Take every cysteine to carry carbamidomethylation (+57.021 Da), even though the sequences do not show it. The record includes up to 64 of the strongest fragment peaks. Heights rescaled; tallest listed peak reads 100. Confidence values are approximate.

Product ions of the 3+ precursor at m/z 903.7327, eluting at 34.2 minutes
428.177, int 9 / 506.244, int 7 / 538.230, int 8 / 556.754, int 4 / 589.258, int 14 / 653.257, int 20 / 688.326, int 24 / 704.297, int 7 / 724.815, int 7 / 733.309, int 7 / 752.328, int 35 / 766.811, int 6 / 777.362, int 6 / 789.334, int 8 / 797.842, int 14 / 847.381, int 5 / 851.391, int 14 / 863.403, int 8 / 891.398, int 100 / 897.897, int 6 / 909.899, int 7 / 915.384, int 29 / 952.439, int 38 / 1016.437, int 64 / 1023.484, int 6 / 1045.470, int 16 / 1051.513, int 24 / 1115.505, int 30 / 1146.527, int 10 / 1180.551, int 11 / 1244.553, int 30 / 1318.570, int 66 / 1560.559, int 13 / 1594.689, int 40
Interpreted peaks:
  428.177 int PGTGD
  506.244 b4
  538.230 y4
  589.258 y5-CH4SO
  653.257 y5
  688.326 y6-CH4SO
  724.815 b14-NH3++
  752.328 y6
  777.362 b7
  789.334 b15-NH3++
  797.842 b15++
  847.381 b16++
  851.391 y7-CH4SO
  863.403 a8
  891.398 b8
  897.897 b17++
  909.899 y16++
  915.384 y7
  952.439 y8-CH4SO
  1016.437 y8
  1045.470 b10
  1051.513 y9-CH4SO
  1115.505 y9
  1146.527 b11
  1180.551 y10-CH4SO
  1244.553 y10
  1318.570 b13
  1594.689 b15
Peptide candidates:
* DSFRPSSNPGTGDFEVTYVDDTM[+15.9949]R: almost certain
PTMs: oxidation on M23; Elemental formula: C114H169N31O44S; Theoretical neutral mass: 2708.1660 Da; Share of listed intensity explained: 94%; Bonds covered: 13 of 23; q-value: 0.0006; Measured neutral mass: 2708.176 Da

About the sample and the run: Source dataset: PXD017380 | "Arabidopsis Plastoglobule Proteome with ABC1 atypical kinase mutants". The sample was obtained from Arabidopsis thaliana. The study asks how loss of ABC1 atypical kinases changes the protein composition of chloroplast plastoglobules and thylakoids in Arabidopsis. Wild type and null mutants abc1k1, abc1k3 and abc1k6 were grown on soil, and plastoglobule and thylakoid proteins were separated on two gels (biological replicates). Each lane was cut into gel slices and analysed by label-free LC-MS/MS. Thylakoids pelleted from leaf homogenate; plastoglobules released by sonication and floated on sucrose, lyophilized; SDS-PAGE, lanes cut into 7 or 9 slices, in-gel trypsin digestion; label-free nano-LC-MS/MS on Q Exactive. The sample: strain: Col-0; time: 2.5 weeks growth; medium: soil, 16 hour photoperiod. Protease for the digest: trypsin. The spectra were recorded on Q Exactive.